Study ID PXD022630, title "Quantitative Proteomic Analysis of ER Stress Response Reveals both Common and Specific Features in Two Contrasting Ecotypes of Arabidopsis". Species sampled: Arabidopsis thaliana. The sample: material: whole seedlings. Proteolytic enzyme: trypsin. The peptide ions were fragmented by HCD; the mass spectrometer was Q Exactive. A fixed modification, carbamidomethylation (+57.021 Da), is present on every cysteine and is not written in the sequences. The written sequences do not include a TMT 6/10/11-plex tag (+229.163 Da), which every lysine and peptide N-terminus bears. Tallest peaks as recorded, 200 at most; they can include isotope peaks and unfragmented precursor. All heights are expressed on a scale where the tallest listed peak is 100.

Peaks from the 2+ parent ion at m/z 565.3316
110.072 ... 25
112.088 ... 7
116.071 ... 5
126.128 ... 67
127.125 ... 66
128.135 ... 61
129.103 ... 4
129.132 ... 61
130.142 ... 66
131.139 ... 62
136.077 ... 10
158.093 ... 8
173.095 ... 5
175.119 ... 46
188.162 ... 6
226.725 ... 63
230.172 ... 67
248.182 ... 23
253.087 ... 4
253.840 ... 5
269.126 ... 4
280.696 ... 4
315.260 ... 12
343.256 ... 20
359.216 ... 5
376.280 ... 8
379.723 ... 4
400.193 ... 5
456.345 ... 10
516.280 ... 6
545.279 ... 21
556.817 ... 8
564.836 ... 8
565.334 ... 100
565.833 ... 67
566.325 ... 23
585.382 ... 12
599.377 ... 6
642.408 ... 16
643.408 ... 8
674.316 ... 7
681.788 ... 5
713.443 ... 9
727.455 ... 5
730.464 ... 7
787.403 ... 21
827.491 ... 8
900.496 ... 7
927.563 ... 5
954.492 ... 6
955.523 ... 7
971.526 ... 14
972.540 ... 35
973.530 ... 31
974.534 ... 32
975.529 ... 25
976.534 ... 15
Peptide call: ILEGANQR, 90%
PTMs: only the fixed ones; Formula: C45[13C]4H85N14[15N]O15; Monoisotopic mass: 1128.6454 Da; Intensity explained: 69%; Bonds covered: 7 of 7; Observed mass: 1128.649 Da
Marked peaks:
  112.088 imm(R-NH3)
  126.128 tag reporter
  127.125 tag reporter
  128.135 tag reporter
  129.132 tag reporter
  130.142 tag reporter
  131.139 tag reporter
  158.093 y1-NH3
  175.119 y1
  230.172 whole tag
  315.260 a1
  343.256 b1
  400.193 y3-NH3
  456.345 b2
  545.279 y5
  556.817 prec-NH3++
  565.334 prec++
  565.833 prec++ isotope
  566.325 prec++ 2nd isotope
  585.382 b3
  642.408 b4
  643.408 b4 isotope
  674.316 y6
  713.443 b5
  787.403 y7
  827.491 b6
  955.523 b7